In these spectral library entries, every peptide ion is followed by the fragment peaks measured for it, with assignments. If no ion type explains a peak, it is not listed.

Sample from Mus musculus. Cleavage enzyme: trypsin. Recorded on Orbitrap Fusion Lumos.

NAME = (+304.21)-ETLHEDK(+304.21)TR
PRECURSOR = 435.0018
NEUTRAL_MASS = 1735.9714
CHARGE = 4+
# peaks
102.06[5] "Imm-E", 110.07[100] "Imm-H"
112.09[4] "Imm-R-NH3", 158.09[5] "y(1)-NH3"
175.12[19] "y(1)", 305.22[14] "intact tag"
354.74[9] "y(3)++", 363.87[16] "y(6)+++"
412.25[11] "y(4)++", 476.77[27] "y(5)++"
507.31[6] "a(2)", 517.30[9] "b(2)-H2O"
535.31[41] "b(2)", 545.30[32] "y(6)++"
601.85[5] "y(7)++", 602.35[5] "y(7)++ isotope"
620.40[10] "a(3)", 630.37[6] "b(3)-H2O"
648.39[21] "b(3)", 652.38[6] "y(8)++"
//
Match probability: 99%

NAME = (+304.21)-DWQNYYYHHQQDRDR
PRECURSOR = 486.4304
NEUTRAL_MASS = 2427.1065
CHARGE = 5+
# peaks
101.07[9] "Imm-Q", 110.07[64] "Imm-H"
136.08[100] "Imm-Y", 159.09[63] "Imm-W"
175.12[39] "y(1)", 275.13[6] "internal HH"
301.13[9] "internal YH", 305.22[13] "intact tag"
364.51[8] "y(8)+++", 409.20[8] "y(6)++"
420.24[62] "b(1)", 469.22[7] "y(7)-NH3++"
477.73[31] "y(7)++", 537.75[7] "y(8)-NH3++"
546.26[22] "y(8)++", 606.33[10] "b(2)"
627.79[24] "y(9)++", 709.32[13] "y(10)++"
800.36[7] "y(6)-NH3", 937.43[8] "y(7)-NH3"
//
Match probability: 99%

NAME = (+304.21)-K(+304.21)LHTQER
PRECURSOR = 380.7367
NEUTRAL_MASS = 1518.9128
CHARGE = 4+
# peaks
110.07[100] "Imm-H", 112.09[6] "Imm-R-NH3"
158.09[8] "y(1)-NH3", 175.12[27] "y(1)"
230.11[6] "internal TQ", 239.12[3] "internal HT"
251.15[3] "internal LH", 287.14[5] "y(2)-NH3"
304.16[6] "y(2)", 305.21[14] "intact tag"
326.66[10] "y(5)-H2O++", 335.67[3] "y(5)++"
369.26[38] "b(1)++", 415.19[8] "y(3)-NH3"
425.81[22] "b(2)++", 432.22[15] "y(3)"
533.27[40] "y(4)", 652.32[11] "y(5)-H2O"
670.33[16] "y(5)", 765.40[7] "y(6)-H2O"
783.42[15] "y(6)"
//
Match probability: 90%
Also possible: (+304.21)-K(+304.21)IHTQER - 5%

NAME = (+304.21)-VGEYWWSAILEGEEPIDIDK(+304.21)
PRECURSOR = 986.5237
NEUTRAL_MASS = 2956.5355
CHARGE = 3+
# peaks
136.08[8] "Imm-Y", 159.08[8] "internal SA"
159.09[100] "Imm-W", 183.15[19] "internal PI-CO"
211.15[8] "internal PI", 229.12[7] "internal ID"
243.14[7] "internal LE", 326.17[17] "internal PID"
404.29[13] "b(1)", 451.32[44] "y(1)"
502.81[7] "y(6)++", 566.35[35] "y(2)"
590.35[30] "b(3)", 679.44[21] "y(3)"
725.42[8] "a(4)", 753.41[86] "b(4)"
794.46[27] "y(4)", 907.54[7] "y(5)"
911.50[17] "a(5)", 939.49[89] "b(5)"
1004.60[36] "y(6)", 1125.57[9] "b(6)"
1283.65[12] "b(8)"
//
Match probability: 99%